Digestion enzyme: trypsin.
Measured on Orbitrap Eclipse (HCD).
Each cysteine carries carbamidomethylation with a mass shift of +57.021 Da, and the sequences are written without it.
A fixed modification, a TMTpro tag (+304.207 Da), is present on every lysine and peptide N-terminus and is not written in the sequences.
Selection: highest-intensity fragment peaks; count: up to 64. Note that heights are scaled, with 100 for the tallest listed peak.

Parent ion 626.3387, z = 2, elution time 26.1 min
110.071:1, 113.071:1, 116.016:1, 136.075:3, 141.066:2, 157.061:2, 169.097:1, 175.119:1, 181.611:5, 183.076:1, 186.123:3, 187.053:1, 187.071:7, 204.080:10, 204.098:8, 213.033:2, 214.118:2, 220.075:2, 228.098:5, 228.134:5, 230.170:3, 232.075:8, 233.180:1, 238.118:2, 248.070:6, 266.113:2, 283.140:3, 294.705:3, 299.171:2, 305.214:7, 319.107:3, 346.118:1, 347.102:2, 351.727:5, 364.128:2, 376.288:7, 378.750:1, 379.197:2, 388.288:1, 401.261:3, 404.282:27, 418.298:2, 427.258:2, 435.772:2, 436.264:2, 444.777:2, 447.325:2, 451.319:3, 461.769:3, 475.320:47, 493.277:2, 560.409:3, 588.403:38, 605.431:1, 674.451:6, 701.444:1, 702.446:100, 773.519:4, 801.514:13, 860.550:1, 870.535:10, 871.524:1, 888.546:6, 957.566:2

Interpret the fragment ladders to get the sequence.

Precursor (2+) at m/z 626.3387: neutral mass 1250.663 Da.

We read the b series from the N-terminus, starting from a proton (1.007):
b1 404.282: +403.275 = V with the terminal +304.21
b2 475.320: +71.038 = A
b3 588.403: +113.083 = L/I
b4 702.446: +114.043 = N
b5 801.514: +99.068 = V
b6 888.546: +87.032 = S
MH+ minus water minus the last b ion: 345.11 = a gap, not read here

Sequence with mass gaps: VALNVS[345.11 Da]. Leu and Ile weigh the same, so both are written L.

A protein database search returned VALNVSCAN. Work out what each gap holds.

The gap of 345.11 is C[+57.0215]AN, calculated 345.111.
Whole peptide: calculated 1250.661 Da, measured 1250.663.

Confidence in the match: confident
Fragment matches:
* 204.098 = y2
* 364.128 = y3
* 404.282 = b1
* 475.320 = b2
* 588.403 = b3
* 702.446 = b4
* 801.514 = b5
* 888.546 = b6
* 187.071 = y2-NH3
* 346.118 = y3-H2O
* 347.102 = y3-NH3
* 870.535 = b6-H2O
* 871.524 = b6-NH3
* 376.288 = a1
* 447.325 = a2
* 560.409 = a3
* 674.451 = a4
* 773.519 = a5
* 860.550 = a6
* 186.123 = internal NV-CO
* 204.080 = internal CA-CO
* 214.118 = internal NV
* 220.075 = internal SC-CO
* 228.134 = internal LN
* 232.075 = internal CA
* 248.070 = internal SC
* 299.171 = internal ALN
* 319.107 = internal SCA
* 305.214 = tag ion